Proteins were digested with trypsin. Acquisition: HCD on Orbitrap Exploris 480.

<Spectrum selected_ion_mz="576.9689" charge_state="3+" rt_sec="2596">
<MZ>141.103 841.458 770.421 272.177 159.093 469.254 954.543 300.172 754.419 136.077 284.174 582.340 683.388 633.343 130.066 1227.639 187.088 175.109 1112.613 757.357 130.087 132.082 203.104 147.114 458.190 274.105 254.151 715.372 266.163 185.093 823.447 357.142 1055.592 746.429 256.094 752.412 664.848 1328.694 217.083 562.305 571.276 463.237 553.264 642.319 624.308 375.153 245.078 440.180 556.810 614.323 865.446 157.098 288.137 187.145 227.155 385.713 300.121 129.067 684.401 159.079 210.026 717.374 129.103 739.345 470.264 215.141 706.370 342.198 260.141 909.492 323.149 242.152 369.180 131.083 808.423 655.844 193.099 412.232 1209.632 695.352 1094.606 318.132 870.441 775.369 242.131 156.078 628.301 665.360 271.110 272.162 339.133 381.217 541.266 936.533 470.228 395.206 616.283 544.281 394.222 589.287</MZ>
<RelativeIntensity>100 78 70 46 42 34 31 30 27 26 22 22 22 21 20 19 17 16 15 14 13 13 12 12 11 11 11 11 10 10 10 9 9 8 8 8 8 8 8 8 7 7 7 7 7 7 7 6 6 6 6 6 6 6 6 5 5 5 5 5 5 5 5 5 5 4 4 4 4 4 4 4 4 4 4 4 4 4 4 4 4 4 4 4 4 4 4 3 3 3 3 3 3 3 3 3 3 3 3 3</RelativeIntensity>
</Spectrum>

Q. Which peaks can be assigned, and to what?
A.
129.103 → y1-H2O
130.087 → y1-NH3
131.083 → int GT-CO
147.114 → y1
159.079 → int GT
159.093 → Imm-W
175.109 → int TT-CO
185.093 → int TT-H2O
187.145 → int TL-CO
203.104 → int TT
215.141 → int TL
217.083 → int TD
254.151 → int GTL-H2O
256.094 → int TDG-H2O
260.141 → int WT-CO
266.163 → y2-H2O
272.162 → int GTL
272.177 → a2
274.105 → int TDG
284.174 → y2
288.137 → int WT
300.121 → int TTD-H2O
300.172 → b2
318.132 → int TTD
323.149 → int GQH
342.198 → y6++
375.153 → int TTDG
385.713 → y7++
394.222 → y3-H2O
395.206 → y3-NH3
412.232 → y3
469.254 → y4
556.810 → y11++
582.340 → y5
614.323 → y12++
655.844 → y13-H2O++
664.848 → y13++
683.388 → y6
706.370 → y14-H2O++
715.372 → y14++
752.412 → y7-H2O
757.357 → b7-H2O
770.421 → y7
775.369 → b7
823.447 → y8-H2O
841.458 → y8
870.441 → b8-H2O
936.533 → y9-H2O
954.543 → y9
1055.592 → y10
1094.606 → y11-H2O
1112.613 → y11
1209.632 → y12-H2O
1227.639 → y12
1328.694 → y13

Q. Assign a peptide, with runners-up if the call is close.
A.
1. IWTTDGTLASTLGQHK - secure, 99%

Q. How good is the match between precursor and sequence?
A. That is an error of +0.4 ppm, since the calculated m/z is 576.9687.

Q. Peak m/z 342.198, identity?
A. Peak m/z 342.198 -> y6++: the last 6 residues (TLGQHK), charge 2+.

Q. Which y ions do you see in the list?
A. y1, y2, y3, y4, y5, y6, y7, y8, y9, y10, y11, y12, y13 and y14.

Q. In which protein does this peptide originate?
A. F-box-like/WD repeat-containing protein TBL1XR1 (LOC113492719, A0A7E5VCX7), residues 242 to 257.